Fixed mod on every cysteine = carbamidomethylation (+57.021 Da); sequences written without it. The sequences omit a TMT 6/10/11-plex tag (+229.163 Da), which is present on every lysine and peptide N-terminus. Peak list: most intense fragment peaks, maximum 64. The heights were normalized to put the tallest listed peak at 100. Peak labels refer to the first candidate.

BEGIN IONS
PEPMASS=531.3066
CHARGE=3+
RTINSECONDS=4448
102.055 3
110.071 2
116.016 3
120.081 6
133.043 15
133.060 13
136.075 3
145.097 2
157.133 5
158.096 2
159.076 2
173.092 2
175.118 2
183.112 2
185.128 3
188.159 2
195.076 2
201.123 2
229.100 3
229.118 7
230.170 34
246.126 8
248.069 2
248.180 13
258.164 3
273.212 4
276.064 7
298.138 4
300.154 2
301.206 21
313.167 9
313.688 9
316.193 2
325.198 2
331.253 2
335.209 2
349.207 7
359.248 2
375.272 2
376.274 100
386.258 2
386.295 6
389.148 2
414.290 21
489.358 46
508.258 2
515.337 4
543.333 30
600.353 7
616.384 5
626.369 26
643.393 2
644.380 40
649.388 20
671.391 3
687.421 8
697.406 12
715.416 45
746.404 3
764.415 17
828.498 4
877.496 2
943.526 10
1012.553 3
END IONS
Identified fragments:
102.055  imm E
133.043  imm C(cam)
145.097  internal TA-CO
157.133  internal AL-CO
173.092  internal TA
185.128  internal AL
201.123  internal LD-CO
229.118  internal LD
230.170  intact tag
248.069  internal DC-CO
273.212  a1
276.064  internal DC
300.154  internal ALD
301.206  b1
325.198  y3++
359.248  y1-NH3
376.274  y1
386.295  a2
389.148  internal LDC
414.290  b2
489.358  y2
515.337  a3
543.333  b3
616.384  a4
626.369  b4-H2O
644.380  b4
649.388  y3
687.421  a5
697.406  b5-H2O
715.416  b5
746.404  y4-H2O
764.415  y4
828.498  b6
877.496  y5
943.526  b7
Candidate: AIETALDCLK - confident, 99%
Monoisotopic mass: 1590.9057 Da | Cleavages seen: 9 of 9 | Taxon: Mus musculus | Precursor neutral mass: 1590.898 Da

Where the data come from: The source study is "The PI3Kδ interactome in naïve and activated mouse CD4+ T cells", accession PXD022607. The sample was prepared from Mus musculus. Sample details: material: CD4+ T cell blasts; extract: streptavidin affinity purification; mixed: p110δ-AviTag vs control pull-down, unstimulated vs TCR-stimulated. Proteins were cut into peptides with trypsin. The spectra come from Q Exactive Plus, and fragmentation was by HCD.